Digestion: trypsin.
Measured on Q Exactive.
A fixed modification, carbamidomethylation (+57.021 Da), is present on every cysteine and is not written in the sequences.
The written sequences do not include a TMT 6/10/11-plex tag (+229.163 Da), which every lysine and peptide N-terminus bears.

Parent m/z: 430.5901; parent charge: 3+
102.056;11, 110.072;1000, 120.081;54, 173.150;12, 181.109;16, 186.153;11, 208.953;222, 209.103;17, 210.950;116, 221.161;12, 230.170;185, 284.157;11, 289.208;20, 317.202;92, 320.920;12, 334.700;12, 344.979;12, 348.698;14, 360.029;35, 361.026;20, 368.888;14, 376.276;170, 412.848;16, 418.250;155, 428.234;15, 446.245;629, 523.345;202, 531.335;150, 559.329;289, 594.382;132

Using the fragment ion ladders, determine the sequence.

Taking the precursor at m/z 430.5901 with its charge of 3+, we get a neutral mass of 1288.748 Da.

The y ladder begins at 19.018 (water plus a proton) and is read from the C-terminus:
y1 376.276: +357.258 = K(+229.16)
y2 523.345: +147.069 = F
y3 594.382: +71.037 = A
Step from the final y ion to the whole peptide (MH+): 695.37 = an unread stretch

Take a proton (1.007) as the start and read the b series from the N-terminus:
b1 317.202: +316.195 = S with the terminal +229.16
b2 446.245: +129.043 = E
b3 559.329: +113.084 = L/I

From b 559.329, y 594.382 and the neutral mass: 137.05 = H

The matching peptide is SELHAFK; 1288.755 Da is its calculated mass. The masses do not tell L from I, so that choice is not read from the ladders.

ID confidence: 99%
Fragment annotation: y1 376.276 | y2 523.345 | y3 594.382 | b1 317.202 | b2 446.245 | b3 559.329 | b4 2+ 348.698 | b2-H2O 428.234 | a1 289.208 | a2 418.250 | a3 531.335 | int HA-CO 181.109 | int HA 209.103 | Imm-E 102.056 | Imm-H 110.072 | Imm-F 120.081 | cleaved tag 230.170